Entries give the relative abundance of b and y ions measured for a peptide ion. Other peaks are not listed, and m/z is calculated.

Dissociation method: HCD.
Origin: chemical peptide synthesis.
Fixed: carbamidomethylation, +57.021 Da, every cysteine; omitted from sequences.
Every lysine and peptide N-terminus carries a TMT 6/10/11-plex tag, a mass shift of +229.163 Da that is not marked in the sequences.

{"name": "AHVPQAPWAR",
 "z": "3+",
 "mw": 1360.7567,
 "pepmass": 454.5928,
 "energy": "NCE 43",
 "mz": [175.1190,219.6367,246.1561,265.1477,269.1710,301.2073,317.6974,381.7266,432.2354,438.2662,529.2881,537.3347,600.3253,728.3839,825.4366],
 "intensity": [0.200,0.080,0.060,0.040,0.020,0.710,0.010,0.010,0.090,1.000,0.270,0.200,0.190,0.100,0.080],
 "assignment": ["y1+","b2++","y2+","y4++","b3++","b1+","b4++","b5++","y3+","b2+","y4+","b3+","y5+","y6+","y7+"]}

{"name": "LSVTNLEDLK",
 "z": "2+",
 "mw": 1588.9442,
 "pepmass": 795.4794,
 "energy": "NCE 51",
 "mz": [343.2543,376.2757,430.2863,489.3598,529.3547,604.3867,630.4024,744.4453],
 "intensity": [0.840,0.330,1.000,0.250,0.240,0.040,0.140,0.140],
 "assignment": ["b1+","y1+","b2+","y2+","b3+","y3+","b4+","b5+"]}

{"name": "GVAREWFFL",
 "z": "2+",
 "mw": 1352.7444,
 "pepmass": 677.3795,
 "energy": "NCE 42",
 "mz": [132.1019,279.1703,287.1917,307.2028,371.7241,386.2601,426.2387,457.2972,464.7637,538.2980,611.8322,612.3181,613.3983,742.4409,897.4617,928.5202,968.4988,1075.5886],
 "intensity": [0.200,0.880,0.520,0.840,0.840,1.000,0.040,0.880,0.480,0.560,0.240,0.120,0.120,0.160,0.080,0.160,0.200,0.120],
 "assignment": ["y1+","y2+","b1+","b4++","b5++","b2+","y3+","b3+","b6++","b7++","b8++","y4+","b4+","b5+","y6+","b6+","y7+","b7+"]}

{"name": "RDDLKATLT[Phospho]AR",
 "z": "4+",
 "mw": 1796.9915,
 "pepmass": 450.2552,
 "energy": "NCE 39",
 "mz": [175.1190,193.6393,246.1561,251.1528,308.6662,362.8939,386.5729,420.2555,457.9502,501.2982,591.8441],
 "intensity": [0.370,0.060,0.160,0.240,1.000,0.070,0.060,0.130,0.050,0.040,0.040],
 "assignment": ["y1+","b1++","y2+","b2++","b3++","b5+++","b6+++","b7+++","b8+++","b2+","y8++"]}

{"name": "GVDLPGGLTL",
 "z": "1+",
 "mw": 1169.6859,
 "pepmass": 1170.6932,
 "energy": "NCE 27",
 "mz": [287.1917,386.2601,501.2870,557.3293,614.3711,670.4134,711.4238,768.4453,825.4668,938.5508,1039.5985],
 "intensity": [0.020,0.100,0.900,0.290,1.000,0.070,0.060,0.060,0.100,0.220,0.140],
 "assignment": ["b1+","b2+","b3+","y6+","b4+","y7+","b5+","b6+","b7+","b8+","b9+"]}

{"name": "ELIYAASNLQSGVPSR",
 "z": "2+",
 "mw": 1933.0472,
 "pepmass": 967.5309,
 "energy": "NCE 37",
 "mz": [175.1190,262.1510,359.2037,458.2722,472.2969,515.2936,585.3809,602.3256,730.3842,748.4443,819.4814,843.4683,890.5185,957.5112,977.5505,1044.5432,1091.5934,1115.5803,1186.6174,1204.6775,1349.6808,1419.7681,1462.7649,1476.7896,1575.8489],
 "intensity": [0.160,0.010,1.000,0.030,0.810,0.080,0.580,0.090,0.080,0.320,0.260,0.070,0.170,0.070,0.080,0.160,0.090,0.220,0.330,0.080,0.540,0.020,0.240,0.030,0.220],
 "assignment": ["y1+","y2+","y3+","y4+","b2+","y5+","b3+","y6+","y7+","b4+","b5+","y8+","b6+","y9+","b7+","y10+","b8+","y11+","y12+","b9+","y13+","b11+","y14+","b12+","y15+"]}

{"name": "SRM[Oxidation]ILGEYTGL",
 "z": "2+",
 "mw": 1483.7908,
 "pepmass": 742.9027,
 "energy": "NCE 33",
 "mz": [132.1019,189.1234,290.1711,317.2022,423.7571,452.2678,453.2344,473.3033,516.7891,598.3207,648.8446,677.3553,752.3825,846.5069,903.5283,1032.5709,1195.6343],
 "intensity": [0.407,0.729,0.746,0.068,0.169,0.085,0.186,0.119,1.000,0.763,0.966,0.712,0.051,0.085,0.068,0.322,0.153],
 "assignment": ["y1+","y2+","y3+","b1+","b5++","b6++","y4+","b2+","b7++","b8++","b9++","b10++","y7+","b5+","b6+","b7+","b8+"]}

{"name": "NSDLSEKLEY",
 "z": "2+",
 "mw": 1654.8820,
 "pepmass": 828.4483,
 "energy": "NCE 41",
 "mz": [182.0812,344.2131,431.2452,546.2721,616.8480,659.3562,673.3900,737.9113,746.3882,781.4657,875.4308,910.5083,997.5403,1110.6244,1225.6514],
 "intensity": [0.010,0.280,0.130,1.000,0.130,0.210,0.040,0.020,0.210,0.100,0.220,0.030,0.060,0.050,0.010],
 "assignment": ["y1+","b1+","b2+","b3+","b7++","b4+","b8++","b9++","b5+","y4+","b6+","y5+","y6+","y7+","y8+"]}

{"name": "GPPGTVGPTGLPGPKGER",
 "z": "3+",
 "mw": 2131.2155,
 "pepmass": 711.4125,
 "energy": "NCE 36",
 "mz": [175.1190,181.0951,287.1917,361.1830,384.2444,408.2505,436.7612,485.2876,538.3187,541.8296,570.3403,620.8642,639.3663,669.3906,697.9013,738.4348,747.4355,795.4562,797.9594,815.4937,826.4701,872.5151,874.9965,886.5272,915.0379,923.5228,969.5679,979.5592,993.5566,1050.5781,1082.6520,1139.6735,1163.6622,1240.7211,1317.7365,1337.7739,1394.7953,1493.8638,1594.9114,1651.9329,1748.9856],
 "intensity": [0.200,0.050,0.330,0.050,0.090,0.030,0.020,0.560,0.110,0.050,0.060,0.010,0.410,0.200,0.290,0.450,0.090,0.540,0.040,0.070,0.050,0.090,0.180,0.020,0.060,0.380,1.000,0.160,0.040,0.240,0.050,0.120,0.160,0.080,0.010,0.150,0.230,0.060,0.030,0.020,0.060],
 "assignment": ["y1+","y3++","b1+","y3+","b2+","y5++","y6++","y7++","b4+","y8++","y9++","y10++","b5+","y11++","y12++","b6+","y13++","b7+","y14++","y5+","y15++","y6+","y16++","b15++","b16++","y17++","y7+","b17++","b9+","b10+","y8+","y9+","b11+","y10+","b13+","y11+","y12+","y13+","y14+","y15+","y16+"]}

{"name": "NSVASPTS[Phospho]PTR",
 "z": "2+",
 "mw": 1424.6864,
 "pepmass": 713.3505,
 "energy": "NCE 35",
 "mz": [175.1190,276.1666,344.2131,373.2194,431.2452,530.3136,601.3507,688.3827,738.3182,886.4832,896.3873],
 "intensity": [0.440,0.030,0.260,1.000,0.260,0.340,0.380,0.630,0.040,0.050,0.050],
 "assignment": ["y1+","y2+","b1+","y3+","b2+","b3+","b4+","b5+","y6+","b7+","y8+"]}

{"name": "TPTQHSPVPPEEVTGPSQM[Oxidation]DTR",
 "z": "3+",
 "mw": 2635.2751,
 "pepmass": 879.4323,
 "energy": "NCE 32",
 "mz": [175.1190,276.1666,331.2179,397.7216,425.6898,441.2375,454.2005,489.7639,529.3184,539.2982,587.8245,657.3769,700.8722,731.8276,765.3935,780.3539,794.4358,814.9277,850.3723,865.4515,878.4146,881.4678,893.9623,907.3938,978.5206,1008.4415,1077.5890,1107.5099,1236.5525,1462.6478,1559.7006,1755.8218],
 "intensity": [0.020,0.160,0.040,0.160,0.020,0.490,0.020,0.140,0.020,0.430,0.030,0.140,0.020,0.040,0.040,1.000,0.110,0.020,0.050,0.020,0.010,0.170,0.010,0.080,0.030,0.080,0.330,0.030,0.020,0.040,0.080,0.020],
 "assignment": ["y1+","y2+","b1+","b5++","y7++","b6++","y8++","b7++","b3+","b8++","b9++","b4+","b11++","y13++","b12++","y14++","b5+","b13++","y7+","b14++","y16++","b6+","b15++","y8+","b7+","y9+","b8+","y10+","y11+","y13+","y14+","y16+"]}

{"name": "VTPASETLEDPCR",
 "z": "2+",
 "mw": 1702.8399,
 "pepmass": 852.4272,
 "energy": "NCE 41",
 "mz": [175.1190,329.2386,335.1496,430.2863,432.2024,547.2293,598.3762,685.4082,814.4508,915.4985,1157.6251,1274.5681],
 "intensity": [0.390,0.320,0.040,0.170,1.000,0.020,0.060,0.030,0.040,0.020,0.010,0.010],
 "assignment": ["y1+","b1+","y2+","b2+","y3+","y4+","b4+","b5+","b6+","b7+","b9+","y11+"]}

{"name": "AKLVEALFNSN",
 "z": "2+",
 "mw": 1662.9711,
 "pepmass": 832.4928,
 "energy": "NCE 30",
 "mz": [133.0608,220.0928,301.2073,334.1357,481.2041,500.3338,535.8524,592.3943,594.2882,658.4652,665.9286,722.9500,766.4661,771.5493,870.6177,999.6603,1070.6974,1183.7815,1330.8499,1444.8928],
 "intensity": [0.030,0.140,0.030,0.090,0.070,0.260,0.560,0.980,0.030,0.050,0.700,1.000,0.500,0.050,0.060,0.160,0.230,0.320,0.160,0.050],
 "assignment": ["y1+","y2+","b1+","y3+","y4+","b5++","b6++","b7++","y5+","b2+","b8++","b9++","b10++","b3+","b4+","b5+","b6+","b7+","b8+","b9+"]}